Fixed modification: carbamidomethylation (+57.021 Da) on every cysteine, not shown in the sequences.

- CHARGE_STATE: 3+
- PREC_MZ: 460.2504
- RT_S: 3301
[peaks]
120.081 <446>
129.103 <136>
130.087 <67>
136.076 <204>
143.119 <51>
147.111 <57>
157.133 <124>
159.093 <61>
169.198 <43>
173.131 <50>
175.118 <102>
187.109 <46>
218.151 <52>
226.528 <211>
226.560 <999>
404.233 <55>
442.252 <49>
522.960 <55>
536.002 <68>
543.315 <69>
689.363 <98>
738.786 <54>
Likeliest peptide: KLTEAFGVEWAK, probability 90%
Monoisotopic mass: 1377.7293 Da; Precursor error: +0.1 ppm; Matched intensity: 34%; Neutral mass: 1377.729 Da
Assignments: imm(F) = 120.081, y1-H2O = 129.103, y1-NH3 = 130.087, y1 = 147.111, imm(W) = 159.093, y2 = 218.151, y3 = 404.233, b5 = 543.315, y6 = 689.363

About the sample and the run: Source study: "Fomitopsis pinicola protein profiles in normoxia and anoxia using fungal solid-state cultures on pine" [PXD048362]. The specimen is from Fomitopsis pinicola. Protein cleavage by trypsin. Mass spectrometer: Orbitrap Exploris 480.